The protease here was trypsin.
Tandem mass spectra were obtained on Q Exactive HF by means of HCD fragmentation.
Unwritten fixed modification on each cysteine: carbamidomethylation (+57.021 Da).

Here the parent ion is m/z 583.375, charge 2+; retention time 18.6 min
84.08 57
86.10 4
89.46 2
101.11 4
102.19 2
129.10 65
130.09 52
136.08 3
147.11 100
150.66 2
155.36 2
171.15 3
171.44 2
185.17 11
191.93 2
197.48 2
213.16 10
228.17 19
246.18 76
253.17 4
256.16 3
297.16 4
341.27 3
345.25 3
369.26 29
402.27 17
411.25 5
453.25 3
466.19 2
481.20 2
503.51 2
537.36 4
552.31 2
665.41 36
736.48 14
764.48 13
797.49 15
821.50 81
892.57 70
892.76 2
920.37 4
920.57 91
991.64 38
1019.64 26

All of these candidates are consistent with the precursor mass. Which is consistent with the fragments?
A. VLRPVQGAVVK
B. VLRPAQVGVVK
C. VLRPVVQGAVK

Best fit: B
Matches among the b and y ions: 10 for A, 14 for B and 7 for C.

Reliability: confident
Peak labels: 147.11 is y1, 246.18 is y2, 345.25 is y3, 402.27 is y4, 797.49 is y8, 213.16 is b2, 369.26 is b3, 537.36 is b5, 665.41 is b6, 764.48 is b7, 821.50 is b8, 411.25 is b8²⁺, 920.57 is b9, 1019.64 is b10, 129.10 is y1-H2O, 130.09 is y1-NH3, 228.17 is y2-H2O, 185.17 is a2, 341.27 is a3, 736.48 is a7, 892.57 is a9, 991.64 is a10, 256.16 is int(VGV), 297.16 is int(PAQ), 453.25 is int(PAQVG), 84.08 is immonium K-NH3, 86.10 is immonium L/I, 101.11 is immonium K